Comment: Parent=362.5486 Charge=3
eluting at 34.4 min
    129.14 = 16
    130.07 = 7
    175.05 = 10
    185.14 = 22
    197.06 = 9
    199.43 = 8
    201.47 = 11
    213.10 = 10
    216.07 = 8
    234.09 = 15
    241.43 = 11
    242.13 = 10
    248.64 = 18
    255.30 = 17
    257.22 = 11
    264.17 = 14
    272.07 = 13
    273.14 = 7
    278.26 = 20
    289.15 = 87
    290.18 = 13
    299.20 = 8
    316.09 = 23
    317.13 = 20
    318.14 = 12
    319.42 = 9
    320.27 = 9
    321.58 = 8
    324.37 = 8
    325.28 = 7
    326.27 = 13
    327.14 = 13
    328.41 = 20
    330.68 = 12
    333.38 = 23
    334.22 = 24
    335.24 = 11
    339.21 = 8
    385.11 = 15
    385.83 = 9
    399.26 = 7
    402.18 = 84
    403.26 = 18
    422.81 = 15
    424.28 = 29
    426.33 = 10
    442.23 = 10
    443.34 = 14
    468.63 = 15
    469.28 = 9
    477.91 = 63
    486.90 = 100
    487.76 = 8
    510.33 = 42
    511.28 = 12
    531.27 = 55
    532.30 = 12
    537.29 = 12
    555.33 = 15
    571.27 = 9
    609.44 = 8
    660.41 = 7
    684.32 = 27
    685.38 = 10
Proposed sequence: IKALEEINR
Confidence in the match: almost certain, 99%
PTMs: none | Chemical formula: C47H84N14O15 | Theoretical neutral mass: 1084.6241 Da | Matched intensity: 50% | Bonds covered: 7 of 8 | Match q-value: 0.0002 | Protein match: C2 domain-containing protein (TCDM_11424, V5B4V3) | Protein's organism: Trypanosoma cruzi | Precursor neutral mass: 1084.624 Da | Stretches of unproven order: A3-L4
Labelled peaks:
    129.14 = 16 "none"
    130.07 = 7 "none"
    175.05 = 10 "y1"
    185.14 = 22 "none"
    197.06 = 9 "none"
    199.43 = 8 "none"
    201.47 = 11 "none"
    213.10 = 10 "none"
    216.07 = 8 "none"
    234.09 = 15 "none"
    241.43 = 11 "none"
    242.13 = 10 "b2"
    248.64 = 18 "none"
    255.30 = 17 "none"
    257.22 = 11 "none"
    264.17 = 14 "none"
    272.07 = 13 "y2-NH3"
    273.14 = 7 "none"
    278.26 = 20 "b5^2"
    289.15 = 87 "y2"
    290.18 = 13 "none"
    299.20 = 8 "none"
    316.09 = 23 "none"
    317.13 = 20 "none"
    318.14 = 12 "none"
    319.42 = 9 "none"
    320.27 = 9 "none"
    321.58 = 8 "y5-H2O^2"
    324.37 = 8 "none"
    325.28 = 7 "none"
    326.27 = 13 "none"
    327.14 = 13 "none"
    328.41 = 20 "none"
    330.68 = 12 "y5^2"
    333.38 = 23 "none"
    334.22 = 24 "none"
    335.24 = 11 "none"
    339.21 = 8 "none"
    385.11 = 15 "none"
    385.83 = 9 "none"
    399.26 = 7 "b7^2"
    402.18 = 84 "y3"
    403.26 = 18 "y3 isotope"
    422.81 = 15 "y7^2"
    424.28 = 29 "none"
    426.33 = 10 "b4"
    442.23 = 10 "none"
    443.34 = 14 "none"
    468.63 = 15 "none"
    469.28 = 9 "none"
    477.91 = 63 "y8-H2O^2"
    486.90 = 100 "y8^2"
    487.76 = 8 "none"
    510.33 = 42 "none"
    511.28 = 12 "none"
    531.27 = 55 "y4"
    532.30 = 12 "y4 isotope"
    537.29 = 12 "b5-H2O"
    555.33 = 15 "b5"
    571.27 = 9 "none"
    609.44 = 8 "none"
    660.41 = 7 "y5"
    684.32 = 27 "b6"
    685.38 = 10 "b6 isotope"

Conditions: Sample source (organism): Trypanosoma cruzi Dm28c. The sample: strain: Dm28c; genotype: wild type. Peptides were produced with trypsin as the protease. Which instrument? LTQ Orbitrap XL ETD. The fragment scans are low resolution (about ±0.5 m/z).